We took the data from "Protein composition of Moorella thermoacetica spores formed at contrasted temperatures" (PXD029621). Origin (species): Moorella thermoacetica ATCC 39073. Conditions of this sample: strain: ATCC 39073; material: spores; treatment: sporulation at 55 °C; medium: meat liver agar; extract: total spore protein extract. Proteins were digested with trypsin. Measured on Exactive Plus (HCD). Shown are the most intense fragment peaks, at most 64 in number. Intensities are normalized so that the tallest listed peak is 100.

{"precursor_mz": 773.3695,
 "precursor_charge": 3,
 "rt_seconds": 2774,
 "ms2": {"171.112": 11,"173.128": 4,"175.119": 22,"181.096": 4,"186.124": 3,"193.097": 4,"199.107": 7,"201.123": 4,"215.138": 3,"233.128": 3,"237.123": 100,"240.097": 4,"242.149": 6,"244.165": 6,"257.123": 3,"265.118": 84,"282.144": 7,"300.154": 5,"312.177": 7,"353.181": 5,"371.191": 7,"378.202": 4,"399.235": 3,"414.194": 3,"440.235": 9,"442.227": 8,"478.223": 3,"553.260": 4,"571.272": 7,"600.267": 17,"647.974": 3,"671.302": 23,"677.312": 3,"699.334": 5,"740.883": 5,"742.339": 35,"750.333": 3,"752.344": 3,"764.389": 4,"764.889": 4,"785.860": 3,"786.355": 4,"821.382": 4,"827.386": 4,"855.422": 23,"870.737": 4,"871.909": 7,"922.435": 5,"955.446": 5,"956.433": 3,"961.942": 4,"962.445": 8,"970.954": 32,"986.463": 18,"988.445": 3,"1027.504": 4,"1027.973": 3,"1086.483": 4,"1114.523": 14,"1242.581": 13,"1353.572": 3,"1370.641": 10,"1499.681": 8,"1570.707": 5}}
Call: TYIPTTAAEQQQMLAAC[+57.0215]GAHR
Est. probability: 99%
Modified residues: carbamidomethylation on C17; Calculated monoisotopic mass: 2317.0943 Da; Precursor mass error: -3.3 ppm; Bonds covered: 18 of 20; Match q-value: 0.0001; Organism: Moorella thermoacetica
Explained peaks:
171.112 → PT-CO internal
175.119 → y1+
181.096 → PT-H2O internal
199.107 → PT internal
237.123 → a2+
257.123 → QQ internal
265.118 → b2+
282.144 → PTT-H2O internal
300.154 → PTT internal
312.177 → y2+
371.191 → PTTA internal
378.202 → b3+
440.235 → y4+
442.227 → PTTAA internal
571.272 → PTTAAE internal
600.267 → y5+
671.302 → y6+
677.312 → y12-NH3++
742.339 → y7+
785.860 → y14++
786.355 → y14++ 13C
821.382 → y15++
855.422 → y8+
871.909 → y16++
922.435 → y17++
961.942 → y18-H2O++
962.445 → y18-NH3++
970.954 → y18++
986.463 → y9+
1027.504 → y19++
1114.523 → y10+
1242.581 → y11+
1370.641 → y12+
1499.681 → y13+
1570.707 → y14+